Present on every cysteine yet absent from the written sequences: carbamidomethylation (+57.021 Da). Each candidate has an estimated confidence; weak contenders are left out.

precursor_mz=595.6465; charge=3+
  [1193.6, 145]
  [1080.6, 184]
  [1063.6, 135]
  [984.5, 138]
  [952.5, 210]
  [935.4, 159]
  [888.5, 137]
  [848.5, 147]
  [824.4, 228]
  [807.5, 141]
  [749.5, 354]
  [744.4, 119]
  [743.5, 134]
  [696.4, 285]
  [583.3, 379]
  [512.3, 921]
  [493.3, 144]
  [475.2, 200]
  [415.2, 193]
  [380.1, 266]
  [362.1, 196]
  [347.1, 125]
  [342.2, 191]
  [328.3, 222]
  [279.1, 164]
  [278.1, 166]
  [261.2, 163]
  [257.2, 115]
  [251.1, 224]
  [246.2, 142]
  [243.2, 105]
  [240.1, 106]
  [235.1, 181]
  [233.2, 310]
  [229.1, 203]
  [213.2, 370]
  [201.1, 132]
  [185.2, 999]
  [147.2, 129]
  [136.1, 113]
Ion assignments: imm(Y) at 136.1 | y1+ at 147.2 | a2+ at 185.2 | b2+ at 213.2 | b4++ at 246.2 | y2-NH3+ at 261.2 | y2+ at 278.1 | b3+ at 328.3 | y3+ at 415.2 | y4+ at 512.3 | y5+ at 583.3 | y6+ at 696.4 | y7-NH3+ at 807.5 | y7+ at 824.4 | y8+ at 952.5 | y9+ at 1080.6 | y10+ at 1193.6
What it could be: {"VLDYTLQQQLAPHMK": "very high"}
Mods: none
Error: -6.4 ppm
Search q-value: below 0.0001
Source protein: inositol-3-phosphate synthase (AB1Y20_023734, A0AB34JEP3)
Location: 389-403
Neutral mass: 1783.918 Da

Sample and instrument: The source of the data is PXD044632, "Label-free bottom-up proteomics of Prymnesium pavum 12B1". organism=Prymnesium parvum. Sample details: strain: 12B1; material: lyophilized cell pellet; extract: tryptic peptides (urea/SDS lysate). The proteins had been digested by trypsin. Mass spectrometer Orbitrap Fusion, fragmentation HCD. MS2 resolution: low (0.5 m/z tolerance).